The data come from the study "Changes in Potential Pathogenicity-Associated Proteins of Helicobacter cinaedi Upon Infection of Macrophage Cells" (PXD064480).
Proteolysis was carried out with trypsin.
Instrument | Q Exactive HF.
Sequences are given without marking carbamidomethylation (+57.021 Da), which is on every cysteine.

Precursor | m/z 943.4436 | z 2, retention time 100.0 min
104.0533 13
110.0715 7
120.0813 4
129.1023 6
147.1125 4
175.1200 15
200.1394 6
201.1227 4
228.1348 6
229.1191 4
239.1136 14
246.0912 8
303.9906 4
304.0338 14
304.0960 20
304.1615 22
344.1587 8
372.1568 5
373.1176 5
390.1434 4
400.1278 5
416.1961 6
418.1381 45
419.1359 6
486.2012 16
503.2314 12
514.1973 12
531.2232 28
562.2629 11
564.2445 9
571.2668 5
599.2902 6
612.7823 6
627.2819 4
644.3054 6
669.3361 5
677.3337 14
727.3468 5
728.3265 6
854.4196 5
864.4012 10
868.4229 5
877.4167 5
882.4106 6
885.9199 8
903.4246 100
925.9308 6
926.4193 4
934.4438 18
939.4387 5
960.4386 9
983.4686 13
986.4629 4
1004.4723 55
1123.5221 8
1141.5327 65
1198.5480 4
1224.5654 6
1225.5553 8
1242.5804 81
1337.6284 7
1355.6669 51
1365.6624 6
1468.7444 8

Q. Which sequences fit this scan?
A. DGMNILTHTPEIMEER
Match confidence: 99%

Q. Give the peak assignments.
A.
104.0533  Imm-M
110.0715  Imm-H
175.1200  y1
200.1394  internal NI-CO
228.1348  internal NI
239.1136  internal TH
246.0912  internal MN
304.0960  b3
304.1615  y2
390.1434  a4
400.1278  b4-H2O
416.1961  internal GMNI
418.1381  b4
503.2314  a5
514.1973  b5-NH3
531.2232  b5
562.2629  y9-H2O++
564.2445  y4
571.2668  y9++
612.7823  y10-H2O++
627.2819  b6-NH3
644.3054  b6
669.3361  y11-H2O++
677.3337  y5
727.3468  b13++
728.3265  b7-NH3
854.4196  a8
864.4012  b8-H2O
877.4167  y15-NH3++
882.4106  b8
885.9199  y15++
903.4246  y7
934.4438  precursor-H2O++
983.4686  b9
986.4629  y8-H2O
1004.4723  y8
1123.5221  y9-H2O
1141.5327  y9
1224.5654  y10-H2O
1225.5553  y10-NH3
1242.5804  y10
1355.6669  y11
1468.7444  y12

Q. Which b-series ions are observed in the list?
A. b3, b4, b5, b6, b8, b9 and b13.

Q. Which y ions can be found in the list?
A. y1, y2, y4, y5, y7, y8, y9, y10, y11, y12 and y15.

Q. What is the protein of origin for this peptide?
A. NADH dehydrogenase subunit G (nuoG, A0AAI8MLV2), residues 68 to 83.